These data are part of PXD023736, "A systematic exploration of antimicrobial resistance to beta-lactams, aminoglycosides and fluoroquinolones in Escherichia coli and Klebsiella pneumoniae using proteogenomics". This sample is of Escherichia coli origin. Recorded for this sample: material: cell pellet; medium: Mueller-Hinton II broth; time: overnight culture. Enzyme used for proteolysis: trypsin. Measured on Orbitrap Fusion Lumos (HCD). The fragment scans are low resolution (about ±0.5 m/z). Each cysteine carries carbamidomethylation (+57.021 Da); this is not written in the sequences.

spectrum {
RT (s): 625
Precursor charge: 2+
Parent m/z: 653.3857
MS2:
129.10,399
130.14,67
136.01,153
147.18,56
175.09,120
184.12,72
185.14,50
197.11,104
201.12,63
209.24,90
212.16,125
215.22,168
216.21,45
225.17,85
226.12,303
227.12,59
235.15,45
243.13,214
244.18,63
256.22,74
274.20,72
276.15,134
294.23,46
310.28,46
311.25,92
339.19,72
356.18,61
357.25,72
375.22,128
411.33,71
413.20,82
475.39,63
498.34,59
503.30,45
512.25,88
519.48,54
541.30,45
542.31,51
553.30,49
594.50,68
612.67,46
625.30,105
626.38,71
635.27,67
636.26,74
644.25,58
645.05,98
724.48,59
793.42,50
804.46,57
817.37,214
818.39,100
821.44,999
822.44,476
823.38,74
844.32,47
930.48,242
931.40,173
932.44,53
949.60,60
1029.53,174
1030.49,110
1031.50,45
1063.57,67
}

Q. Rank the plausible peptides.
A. ELNKPVIVHTR, very high, 99%

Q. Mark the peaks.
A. [(175.09, "y1"), (215.22, "a2"), (225.17, "b2-H2O"), (243.13, "b2"), (276.15, "y2"), (339.19, "b3-H2O"), (357.25, "b3"), (411.33, "y7^2"), (413.20, "y3"), (475.39, "y8^2"), (512.25, "y4"), (625.30, "y5"), (724.48, "y6"), (804.46, "y7-NH3"), (821.44, "y7"), (822.44, "y7+i"), (949.60, "y8"), (1063.57, "y9")]

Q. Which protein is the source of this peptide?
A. Uncharacterized metal-dependent hydrolase YcfH (ycfH, P0AFQ9), residues 122 to 132.

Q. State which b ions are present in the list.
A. b2 and b3.

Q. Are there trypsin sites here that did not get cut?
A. No missed cleavages.